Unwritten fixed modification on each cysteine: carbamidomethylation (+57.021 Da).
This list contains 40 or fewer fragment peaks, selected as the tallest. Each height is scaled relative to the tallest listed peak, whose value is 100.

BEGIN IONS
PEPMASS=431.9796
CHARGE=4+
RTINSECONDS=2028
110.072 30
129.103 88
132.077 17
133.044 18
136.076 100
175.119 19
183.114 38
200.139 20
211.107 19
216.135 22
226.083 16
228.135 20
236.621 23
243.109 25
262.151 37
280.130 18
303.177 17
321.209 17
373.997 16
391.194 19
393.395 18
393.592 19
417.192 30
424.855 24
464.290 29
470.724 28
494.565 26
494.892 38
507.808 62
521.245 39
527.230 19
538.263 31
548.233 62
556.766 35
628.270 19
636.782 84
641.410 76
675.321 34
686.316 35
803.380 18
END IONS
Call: MREMYSASKPLKGAR (near certain)
PTMs: none | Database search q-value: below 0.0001 | Measured neutral mass: 1723.889 Da | Order taken from the database: M1-E3, A7-K9, P10-K12, G13-A14
Assignments: 136.076 (imm. Y), 175.119 (y1), 303.177 (y3), 321.209 (y6²⁺), 417.192 (b3), 464.290 (y9²⁺), 507.808 (y10²⁺), 548.233 (b4), 641.410 (y6)
Likely co-fragmented peptide: LNQVCATHQHFESR, 4+, precursor 432.46. Ions: 228.135 (b2), 262.151 (y2), 391.194 (y3), 538.263 (y4), 675.321 (y5), 803.380 (y6)

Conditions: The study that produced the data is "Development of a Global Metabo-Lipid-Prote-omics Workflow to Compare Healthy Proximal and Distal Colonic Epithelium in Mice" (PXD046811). Species: Mus musculus. Recorded for this sample: genotype: wild type; health: healthy. Digestion: trypsin. Note that the data were acquired on Q Exactive HF-X with HCD fragmentation.